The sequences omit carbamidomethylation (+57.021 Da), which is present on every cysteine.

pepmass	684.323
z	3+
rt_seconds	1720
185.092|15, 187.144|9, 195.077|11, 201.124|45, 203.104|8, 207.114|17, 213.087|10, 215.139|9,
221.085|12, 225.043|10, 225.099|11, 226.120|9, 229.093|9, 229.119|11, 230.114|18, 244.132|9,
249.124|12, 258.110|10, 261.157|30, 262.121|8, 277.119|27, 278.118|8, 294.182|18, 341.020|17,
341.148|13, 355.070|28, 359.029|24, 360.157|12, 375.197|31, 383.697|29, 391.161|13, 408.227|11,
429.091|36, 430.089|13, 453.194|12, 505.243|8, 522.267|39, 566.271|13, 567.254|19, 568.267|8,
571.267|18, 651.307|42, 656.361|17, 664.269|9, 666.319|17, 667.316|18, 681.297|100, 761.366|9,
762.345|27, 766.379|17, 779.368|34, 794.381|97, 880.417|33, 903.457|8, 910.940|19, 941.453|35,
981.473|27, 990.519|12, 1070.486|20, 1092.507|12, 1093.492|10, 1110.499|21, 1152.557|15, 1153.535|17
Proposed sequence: DISHNNIFETTQEFNNK
Confidence in the match: 0.99
Also possible: none
PTMs: none; Calculated monoisotopic mass: 2049.9392 Da; Explained intensity: 64%; Cleavages seen: 12 of 16; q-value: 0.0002; Observed mass: 2049.947 Da
Assigned peaks: 185.09: int. TT-H2O, 201.12: a2, 203.10: int. TT, 225.10: int. SH, 229.09: int. NN, 229.12: b2, 230.11: int. TQ, 244.13: y2-NH3, 249.12: int. FE-CO, 258.11: int. QE, 261.16: y2, 262.12: int. FN, 277.12: int. FE, 341.15: b6++, 375.20: y3, 391.16: int. EFN, 505.24: y4-NH3, 522.27: y4, 567.25: b5, 651.31: y5, 664.27: b6-NH3, 681.30: b6, 761.37: y6-H2O, 762.35: y6-NH3, 779.37: y6, 794.38: b7, 880.42: y7, 941.45: b8, 981.47: y8, 1070.49: b9, 1092.51: y9-H2O, 1093.49: y9-NH3, 1110.50: y9, 1153.54: b10-H2O

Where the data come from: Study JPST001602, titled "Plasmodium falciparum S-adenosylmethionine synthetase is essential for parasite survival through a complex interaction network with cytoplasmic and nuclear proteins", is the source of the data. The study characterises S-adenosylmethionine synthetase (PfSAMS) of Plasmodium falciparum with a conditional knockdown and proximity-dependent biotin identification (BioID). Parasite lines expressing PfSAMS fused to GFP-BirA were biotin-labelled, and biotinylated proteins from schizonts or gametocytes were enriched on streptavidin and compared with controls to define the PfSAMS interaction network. Conditions of this sample: organism: Plasmodium falciparum; strain: NF54; extract: streptavidin pull-down of biotinylated proteins; method: nanoLC-MS/MS Orbitrap Exploris 480 DDA positive mode. Cleaved with trypsin. The spectra were recorded with HCD fragmentation.